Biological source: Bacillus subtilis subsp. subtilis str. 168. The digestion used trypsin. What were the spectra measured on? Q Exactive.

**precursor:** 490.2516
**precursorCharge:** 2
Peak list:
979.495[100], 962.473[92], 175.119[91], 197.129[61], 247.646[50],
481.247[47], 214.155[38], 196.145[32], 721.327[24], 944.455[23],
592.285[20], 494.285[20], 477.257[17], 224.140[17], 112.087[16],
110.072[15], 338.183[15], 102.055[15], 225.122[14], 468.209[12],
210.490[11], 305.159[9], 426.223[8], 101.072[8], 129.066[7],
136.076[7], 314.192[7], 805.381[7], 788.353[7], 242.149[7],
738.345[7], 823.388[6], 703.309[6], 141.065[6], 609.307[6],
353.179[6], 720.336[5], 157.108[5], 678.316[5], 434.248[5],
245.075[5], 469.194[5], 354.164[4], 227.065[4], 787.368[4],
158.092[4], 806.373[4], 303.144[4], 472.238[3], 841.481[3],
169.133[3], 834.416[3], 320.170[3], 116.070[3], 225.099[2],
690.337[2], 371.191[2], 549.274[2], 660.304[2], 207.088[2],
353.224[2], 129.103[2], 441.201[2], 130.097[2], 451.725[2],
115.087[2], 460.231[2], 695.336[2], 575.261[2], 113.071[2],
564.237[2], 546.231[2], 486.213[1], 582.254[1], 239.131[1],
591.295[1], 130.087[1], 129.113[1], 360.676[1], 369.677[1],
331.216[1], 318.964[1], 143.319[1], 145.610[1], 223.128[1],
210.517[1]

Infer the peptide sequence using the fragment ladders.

The precursor at m/z 490.2516, charge 2+, has a neutral mass of 978.489 Da.

With water plus a proton (19.018) as the starting point, the y ladder from the C-terminus reads:
y1 175.119: +156.101 = R
y2 331.216: +156.097 = R
y3 494.285: +163.069 = Y
y4 609.307: +115.022 = D
y5 738.345: +129.038 = E
Intact peptide (MH+) less the final y ion: 241.15 = a gap that could be L/I + Q

b ions, from the N-terminus, starting at a proton (1.007):
b2 242.149: +241.142 = a gap that could be L/I + Q
b3 371.191: +129.042 = E
b4 486.213: +115.022 = D
b6 805.381: +319.168 = a gap that could be R + Y
How far from the last b ion to MH+ minus water? 156.10 = R

Putting the steps together: (241.142 Da)EDYRR. This is not a full sequence.

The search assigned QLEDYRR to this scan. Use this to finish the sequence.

The gap of 241.142 is QL, calculated 241.143.
The peptide's calculated mass is 978.488 Da.

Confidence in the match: high
Labelled peaks: 979.495: precursor, 175.119: y1, 481.247: precursor-H2O 2+, 214.155: a2, 721.327: y5-NH3, 592.285: y4-NH3, 494.285: y3, 477.257: y3-NH3, 224.140: b2-H2O, 112.087: R-NH3 immonium, 102.055: E immonium, 225.122: b2-NH3, 468.209: b4-H2O, 305.159: y4 2+, 426.223: y6 2+, 101.072: a1, 136.076: Y immonium, 314.192: y2-NH3, 805.381: b6, 788.353: b6-NH3, 242.149: b2, 738.345: y5, 609.307: y4, 353.179: b3-H2O, 720.336: y5-H2O, 157.108: y1-H2O, 245.075: ED internal, 469.194: b4-NH3, 354.164: b3-NH3, 227.065: ED-H2O internal, 787.368: b6-H2O, 158.092: y1-NH3, 834.416: y6-NH3, 320.170: YR internal, 371.191: b3, 564.237: EDYR internal, 486.213: b4, 591.295: y4-H2O, 129.113: R immonium, 360.676: y5-H2O 2+, 369.677: y5 2+, 331.216: y2